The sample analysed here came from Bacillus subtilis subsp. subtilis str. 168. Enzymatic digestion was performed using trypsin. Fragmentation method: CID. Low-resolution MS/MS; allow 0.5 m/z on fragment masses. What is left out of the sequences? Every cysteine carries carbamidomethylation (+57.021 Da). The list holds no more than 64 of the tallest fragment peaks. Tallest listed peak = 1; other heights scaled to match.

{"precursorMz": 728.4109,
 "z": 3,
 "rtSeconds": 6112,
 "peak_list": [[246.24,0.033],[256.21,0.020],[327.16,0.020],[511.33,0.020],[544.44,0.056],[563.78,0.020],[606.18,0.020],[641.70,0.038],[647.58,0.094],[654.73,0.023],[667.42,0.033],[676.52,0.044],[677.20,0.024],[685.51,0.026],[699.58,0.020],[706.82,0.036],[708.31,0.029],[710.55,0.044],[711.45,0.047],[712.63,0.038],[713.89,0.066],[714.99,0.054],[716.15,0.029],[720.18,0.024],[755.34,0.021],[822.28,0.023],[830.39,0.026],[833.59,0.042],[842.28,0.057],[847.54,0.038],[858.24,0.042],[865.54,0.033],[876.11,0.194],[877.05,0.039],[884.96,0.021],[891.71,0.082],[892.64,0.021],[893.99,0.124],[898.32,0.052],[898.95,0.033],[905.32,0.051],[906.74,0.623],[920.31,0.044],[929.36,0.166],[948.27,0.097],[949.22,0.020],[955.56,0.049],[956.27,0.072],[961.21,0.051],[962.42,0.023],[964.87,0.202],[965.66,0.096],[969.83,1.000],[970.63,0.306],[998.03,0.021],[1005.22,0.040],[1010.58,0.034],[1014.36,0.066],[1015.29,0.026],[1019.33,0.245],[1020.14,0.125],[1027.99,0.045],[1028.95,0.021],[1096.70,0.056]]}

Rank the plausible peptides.
(carb)-IVAAGSGRVLESGERVALEVK
Assignment confidence: 0.85
Close rivals: anything else [0.15]

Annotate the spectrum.
246.24 -> y2 | 544.44 -> y10 2+ | 893.99 -> y17 2+ | 929.36 -> y18 2+ | 964.87 -> y19 2+ | 256.21 -> b2 | 327.16 -> b3 | 755.34 -> b8 | 1096.70 -> b11 | 685.51 -> b14 2+ | 969.83 -> b19 2+ | 1019.33 -> b20 2+